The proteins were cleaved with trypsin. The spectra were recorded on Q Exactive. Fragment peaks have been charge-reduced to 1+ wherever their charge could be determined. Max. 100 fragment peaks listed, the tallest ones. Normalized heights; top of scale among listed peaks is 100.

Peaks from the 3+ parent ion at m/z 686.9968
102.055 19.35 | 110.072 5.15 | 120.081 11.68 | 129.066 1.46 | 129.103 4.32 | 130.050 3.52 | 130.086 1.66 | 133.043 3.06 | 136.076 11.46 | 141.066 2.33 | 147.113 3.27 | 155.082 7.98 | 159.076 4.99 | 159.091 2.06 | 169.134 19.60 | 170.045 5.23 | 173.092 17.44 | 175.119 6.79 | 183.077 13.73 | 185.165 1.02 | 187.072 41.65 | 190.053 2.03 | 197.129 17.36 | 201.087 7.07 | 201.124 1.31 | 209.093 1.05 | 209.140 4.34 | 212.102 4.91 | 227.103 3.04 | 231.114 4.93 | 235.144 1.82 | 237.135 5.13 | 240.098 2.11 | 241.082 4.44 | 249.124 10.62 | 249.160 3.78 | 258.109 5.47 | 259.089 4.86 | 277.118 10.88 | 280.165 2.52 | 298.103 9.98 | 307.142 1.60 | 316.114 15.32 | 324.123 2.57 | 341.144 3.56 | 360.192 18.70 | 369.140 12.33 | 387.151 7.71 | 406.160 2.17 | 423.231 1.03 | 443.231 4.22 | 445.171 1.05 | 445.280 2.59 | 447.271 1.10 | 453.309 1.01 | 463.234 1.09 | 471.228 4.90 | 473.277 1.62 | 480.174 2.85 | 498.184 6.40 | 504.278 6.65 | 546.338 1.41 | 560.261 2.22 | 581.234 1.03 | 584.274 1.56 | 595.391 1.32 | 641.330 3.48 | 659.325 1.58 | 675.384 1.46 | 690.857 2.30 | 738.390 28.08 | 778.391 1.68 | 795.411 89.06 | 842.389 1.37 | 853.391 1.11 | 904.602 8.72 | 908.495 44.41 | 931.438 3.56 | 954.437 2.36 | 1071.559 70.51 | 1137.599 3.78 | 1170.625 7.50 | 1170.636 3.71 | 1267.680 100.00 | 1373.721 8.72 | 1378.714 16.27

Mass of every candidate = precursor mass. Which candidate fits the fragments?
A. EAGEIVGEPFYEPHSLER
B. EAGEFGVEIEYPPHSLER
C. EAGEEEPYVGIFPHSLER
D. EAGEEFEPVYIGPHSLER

D, which is EAGEEFEPVYIGPHSLER.

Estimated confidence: almost certain
Ion assignments: 175.119 -> y1 | 504.278 -> y4 | 641.330 -> y5 | 738.390 -> y6 | 795.411 -> y7 | 908.495 -> y8 | 1071.559 -> y9 | 1170.625 -> y10 | 1267.680 -> y11 | 201.087 -> b2 | 258.109 -> b3 | 387.151 -> b4 | 778.391 -> y7-NH3 | 1378.714 -> y12-H2O | 183.077 -> b2-H2O | 240.098 -> b3-H2O | 369.140 -> b4-H2O | 498.184 -> b5-H2O | 102.055 -> a1 | 173.092 -> a2 | 129.066 -> internal-AG | 155.082 -> internal-GP | 159.076 -> internal-GE-CO | 169.134 -> internal-PV-CO | 187.072 -> internal-GE | 197.129 -> internal-PV | 201.124 -> internal-SL | 209.093 -> internal-EP-H2O | 227.103 -> internal-EP | 249.124 -> internal-EF-CO | 277.118 -> internal-EF | 298.103 -> internal-GEE-H2O | 316.114 -> internal-GEE | 360.192 -> internal-PVY | 406.160 -> internal-EEF | 473.277 -> internal-PVYI | 110.072 -> immonium H | 120.081 -> immonium F | 136.076 -> immonium Y